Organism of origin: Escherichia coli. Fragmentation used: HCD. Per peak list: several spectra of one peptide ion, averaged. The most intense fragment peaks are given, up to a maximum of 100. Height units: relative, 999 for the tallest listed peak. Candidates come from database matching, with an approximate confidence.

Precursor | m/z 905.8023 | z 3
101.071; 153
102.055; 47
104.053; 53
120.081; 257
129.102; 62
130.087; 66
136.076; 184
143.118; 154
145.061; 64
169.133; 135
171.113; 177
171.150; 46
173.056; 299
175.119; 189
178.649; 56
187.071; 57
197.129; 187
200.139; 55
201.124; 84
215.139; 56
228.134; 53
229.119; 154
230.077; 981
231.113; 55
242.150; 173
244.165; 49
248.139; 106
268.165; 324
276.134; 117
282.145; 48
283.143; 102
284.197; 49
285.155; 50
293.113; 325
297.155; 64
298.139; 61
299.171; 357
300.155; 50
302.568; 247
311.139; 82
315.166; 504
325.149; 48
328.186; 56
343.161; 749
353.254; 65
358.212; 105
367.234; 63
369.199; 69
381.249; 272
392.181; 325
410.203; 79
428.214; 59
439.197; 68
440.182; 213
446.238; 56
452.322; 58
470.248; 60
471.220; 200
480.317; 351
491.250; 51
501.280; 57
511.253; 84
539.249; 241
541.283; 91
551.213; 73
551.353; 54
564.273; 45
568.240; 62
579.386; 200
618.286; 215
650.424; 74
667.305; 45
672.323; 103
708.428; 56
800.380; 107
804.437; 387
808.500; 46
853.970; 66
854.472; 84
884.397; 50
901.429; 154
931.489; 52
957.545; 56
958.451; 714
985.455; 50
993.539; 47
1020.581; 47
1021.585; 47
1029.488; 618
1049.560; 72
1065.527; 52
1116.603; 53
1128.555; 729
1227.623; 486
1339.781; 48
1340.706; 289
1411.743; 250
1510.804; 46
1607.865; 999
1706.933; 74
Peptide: (carb)-EGLQFYEVVPVALVVAGTQMATGHR
Certainty: high, 99%
Alternatives: none
PTMs: carbamylation on the N-terminus; Molecular formula: C121H191N33O36S; Theoretical neutral mass: 2714.3850 Da; Bonds covered: 21 of 24; Protein: Uncharacterized lipoprotein YdcL (ydcL, P64451); Position in protein: 134-158; Residues the ladder does not order: Y6-V8, G23-H24
Peak annotations: imm. Q (101.071), imm. E (102.055), imm. M (104.053), imm. F (120.081), imm. Y (136.076), int. GL-CO (143.118), a1 (145.061), int. VP-CO (169.133), int. GL (171.113), b1 (173.056), y1 (175.119), int. VP (197.129), int. EV-CO (201.124), int. VAG (228.134), int. EV (229.119), b2 (230.077), int. LQ (242.150), int. QF-CO (248.139), int. PVA (268.165), int. QF (276.134), int. FY-CO (283.143), int. VAL (284.197), int. YE (293.113), int. GLQ (299.171), int. FY (311.139), a3 (315.166), b3-H2O (325.149), int. EVV (328.186), b3 (343.161), int. VPVA (367.234), y3 (369.199), int. PVAL (381.249), y7-NH3²⁺ (392.181), int. QFY (439.197), int. FYE (440.182), int. GLQF (446.238), y4 (470.248), b4 (471.220), int. PVALV (480.317), int. YEVV (491.250), int. FYEV (539.249), y5 (541.283), int. QFYE (568.240), int. PVALVV (579.386), b5 (618.286), y6 (672.323), y7 (800.380), y16²⁺ (804.437), y17²⁺ (853.970), y17²⁺ M+1 (854.472), y8-NH3 (884.397), y8 (901.429), y9 (958.451), y10 (1029.488), y20²⁺ (1049.560), y11 (1128.555), y12 (1227.623), y13 (1340.706), y14 (1411.743), y15 (1510.804), y16 (1607.865), y17 (1706.933)